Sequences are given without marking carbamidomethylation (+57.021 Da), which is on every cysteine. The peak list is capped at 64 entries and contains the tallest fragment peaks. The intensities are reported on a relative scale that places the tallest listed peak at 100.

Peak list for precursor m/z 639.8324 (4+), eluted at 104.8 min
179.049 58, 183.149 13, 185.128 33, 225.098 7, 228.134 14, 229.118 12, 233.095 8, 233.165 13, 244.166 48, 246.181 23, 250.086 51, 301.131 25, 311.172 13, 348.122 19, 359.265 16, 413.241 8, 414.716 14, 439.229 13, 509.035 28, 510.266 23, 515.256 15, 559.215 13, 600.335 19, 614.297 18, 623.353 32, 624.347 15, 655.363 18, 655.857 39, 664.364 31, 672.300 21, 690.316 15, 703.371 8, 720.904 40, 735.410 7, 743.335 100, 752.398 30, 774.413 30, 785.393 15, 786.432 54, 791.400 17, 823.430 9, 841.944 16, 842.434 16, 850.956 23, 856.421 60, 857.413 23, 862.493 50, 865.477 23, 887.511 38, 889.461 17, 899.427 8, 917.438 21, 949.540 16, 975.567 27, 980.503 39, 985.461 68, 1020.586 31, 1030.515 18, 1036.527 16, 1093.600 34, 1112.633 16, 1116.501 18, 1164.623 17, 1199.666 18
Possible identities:
#1 ALYHEEIEMLQSHISETSVIVK (prob. 99%)
PTMs: none
Molecular formula: C113H182N28O37S
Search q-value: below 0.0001
Protein: Keratin, type II cuticular Hb4 (Krt84, Q99M73)
Organism: Mus musculus
Order not fixed by the main ion series: A1-L2, Y3-H4, S15-V19, V21-K22
Labelled peaks: b2 at 185.128 | int(SH) at 225.098 | y2 at 246.181 | int(YH) at 301.131 | y3 at 359.265 | int(YHEE) at 559.215 | y11^2+ at 600.335 | b5 at 614.297 | y12-H2O^2+ at 655.363 | y12-NH3^2+ at 655.857 | y12^2+ at 664.364 | y13^2+ at 720.904 | b6 at 743.335 | y14^2+ at 786.432 | y20^3+ at 791.400 | y15-H2O^2+ at 841.944 | y15-NH3^2+ at 842.434 | y15^2+ at 850.956 | b7 at 856.421 | y8 at 862.493 | y9 at 975.567 | b8 at 985.461 | y18^2+ at 1036.527 | y10 at 1112.633 | b9 at 1116.501 | y11 at 1199.666
Another precursor seems to contribute: LALDIEIATYR/2 at m/z 639.36, with b4 at 413.241 | y3 at 439.229 | y4 at 510.266 | y5 at 623.353 | y6 at 752.398 | y7 at 865.477 | y8 at 980.503 | y10 at 1164.623

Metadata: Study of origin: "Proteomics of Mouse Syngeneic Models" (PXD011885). Species: Mus musculus. Proteolytic enzyme: trypsin. Peptides were fragmented with HCD and the spectra were recorded on Q Exactive.